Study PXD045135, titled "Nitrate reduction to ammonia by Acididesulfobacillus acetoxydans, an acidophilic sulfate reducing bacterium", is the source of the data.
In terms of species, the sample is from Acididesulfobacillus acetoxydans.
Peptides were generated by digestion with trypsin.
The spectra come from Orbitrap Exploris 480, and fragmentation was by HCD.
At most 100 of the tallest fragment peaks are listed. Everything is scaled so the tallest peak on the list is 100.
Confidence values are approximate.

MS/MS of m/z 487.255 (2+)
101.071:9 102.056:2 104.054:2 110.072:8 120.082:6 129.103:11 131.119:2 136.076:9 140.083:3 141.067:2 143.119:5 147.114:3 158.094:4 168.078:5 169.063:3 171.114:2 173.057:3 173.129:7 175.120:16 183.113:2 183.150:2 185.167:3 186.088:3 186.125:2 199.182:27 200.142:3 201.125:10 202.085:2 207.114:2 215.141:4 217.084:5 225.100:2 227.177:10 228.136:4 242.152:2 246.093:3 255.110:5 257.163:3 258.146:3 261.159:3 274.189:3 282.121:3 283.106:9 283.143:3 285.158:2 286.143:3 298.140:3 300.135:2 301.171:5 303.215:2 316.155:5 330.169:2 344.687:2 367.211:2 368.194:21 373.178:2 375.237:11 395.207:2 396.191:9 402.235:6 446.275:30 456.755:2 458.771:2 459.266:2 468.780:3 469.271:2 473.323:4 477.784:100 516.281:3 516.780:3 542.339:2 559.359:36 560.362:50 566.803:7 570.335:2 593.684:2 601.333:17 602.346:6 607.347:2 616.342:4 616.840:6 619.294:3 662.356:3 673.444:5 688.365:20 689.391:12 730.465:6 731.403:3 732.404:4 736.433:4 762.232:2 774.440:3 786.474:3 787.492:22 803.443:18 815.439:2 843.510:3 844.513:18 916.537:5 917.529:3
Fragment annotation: 688.365: y6 | 601.333: y5 | 175.120: y1 | 375.237: y3 | 301.171: y5²⁺ | 158.094: y1-NH3 | 286.143: b3 | 258.146: a3 | 173.057: b2 | 344.687: y6²⁺ | 102.056: imm E | 373.178: b4
Rank 1: DGLSPESLR
Confidence in the match: 90%
Molecular formula: C40H68N12O16
Share of listed intensity explained: 12%
Bonds covered: 5 of 8
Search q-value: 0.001
Protein: Translation elongation factor EF1B/ribosomal protein S6 (DEACI_1515, A0A8S0WG42)
Residues: 101-109
Neutral mass: 972.495 Da
Stretches of unproven order: D1-G2, P5-E6, S7-L8
Probable second peptide in the scan: QGGGILATVR (2+, m/z 486.29): 186.088: b2 | 274.189: y2 | 300.135: b4 | 446.275: y4 | 559.359: y5 | 843.510: y9